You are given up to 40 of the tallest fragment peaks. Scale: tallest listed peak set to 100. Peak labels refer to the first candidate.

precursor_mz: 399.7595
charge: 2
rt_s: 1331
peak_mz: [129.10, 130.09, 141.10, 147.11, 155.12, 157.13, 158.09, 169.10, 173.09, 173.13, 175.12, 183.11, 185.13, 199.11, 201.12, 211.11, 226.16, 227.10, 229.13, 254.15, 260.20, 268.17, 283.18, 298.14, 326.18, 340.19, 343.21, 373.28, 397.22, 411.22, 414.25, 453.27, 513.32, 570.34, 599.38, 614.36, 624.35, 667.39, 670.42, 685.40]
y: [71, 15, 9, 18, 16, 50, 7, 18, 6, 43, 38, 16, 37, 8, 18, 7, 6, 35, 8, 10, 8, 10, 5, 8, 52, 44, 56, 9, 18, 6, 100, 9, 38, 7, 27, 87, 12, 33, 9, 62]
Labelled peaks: {"147.11": "y(1)", "260.20": "y(2)", "373.28": "y(3)", "599.38": "y(5)", "670.42": "y(6)", "129.10": "y(1)-18", "130.09": "y(1)-17", "183.11": "b(2)-17"}
Best match: KAPELLK
Certainty: 90%
Elemental formula: C37H67N9O10 | Calculated monoisotopic mass: 797.5011 Da | Error: +4.2 ppm | Intensity explained: 17% | Bonds covered: 5 of 6 | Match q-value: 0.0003 | Source protein: HDIG domain protein (FUT82_07350, A0A0B7GP96) | Location: 72-78 | Order not fixed by the main ion series: P3-E4
Likely interfering peptide: IATVAPAR (2+), giving y(1) 175.12, b(2) 185.13, y(3) 343.21, y(4) 414.25, y(5) 513.32, y(6) 614.36, y(7) 685.40

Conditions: Sample conditions: material: cell pellet. Digest: trypsin. Spectra were acquired on Q Exactive.